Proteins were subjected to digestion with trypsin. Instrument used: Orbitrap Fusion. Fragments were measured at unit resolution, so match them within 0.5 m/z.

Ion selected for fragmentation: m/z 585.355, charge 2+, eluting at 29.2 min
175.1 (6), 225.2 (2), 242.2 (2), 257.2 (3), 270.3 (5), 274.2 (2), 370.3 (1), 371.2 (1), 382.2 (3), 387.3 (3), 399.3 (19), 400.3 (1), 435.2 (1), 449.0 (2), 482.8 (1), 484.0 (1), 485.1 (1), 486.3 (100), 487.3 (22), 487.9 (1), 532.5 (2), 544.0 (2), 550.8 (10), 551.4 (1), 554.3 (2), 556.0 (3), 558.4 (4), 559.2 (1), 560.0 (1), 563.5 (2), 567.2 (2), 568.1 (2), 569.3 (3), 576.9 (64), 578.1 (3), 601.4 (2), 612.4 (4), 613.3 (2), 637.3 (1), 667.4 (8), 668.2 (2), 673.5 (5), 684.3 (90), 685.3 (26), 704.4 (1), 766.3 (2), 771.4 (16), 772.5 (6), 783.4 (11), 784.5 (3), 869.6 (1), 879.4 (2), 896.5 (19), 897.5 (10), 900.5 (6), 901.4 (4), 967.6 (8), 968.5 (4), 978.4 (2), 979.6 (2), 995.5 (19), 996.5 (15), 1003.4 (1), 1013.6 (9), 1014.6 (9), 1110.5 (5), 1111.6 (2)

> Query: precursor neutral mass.
1168.695 Da, the result of (m/z minus 1.00728) times 2.

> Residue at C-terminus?
It is arginine (R).

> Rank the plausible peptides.
- RLEGLDVLVR, probability 99%

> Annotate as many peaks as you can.
175.1: y1 | 257.2: y2-NH3 | 270.3: b2 | 274.2: y2 | 382.2: b3-NH3 | 387.3: y3 | 399.3: b3 | 400.3: b3 iso1 | 486.3: y4 | 487.3: y4 iso1 | 569.3: b5 | 667.4: b6-NH3 | 668.2: b6-NH3 iso1 | 684.3: b6 | 685.3: b6 iso1 | 771.4: y7 | 772.5: y7 iso1 | 783.4: b7 | 784.5: b7 iso1 | 896.5: b8 | 897.5: b8 iso1 | 900.5: y8 | 901.4: y8 iso1 | 967.6: a9 | 995.5: b9 | 1013.6: y9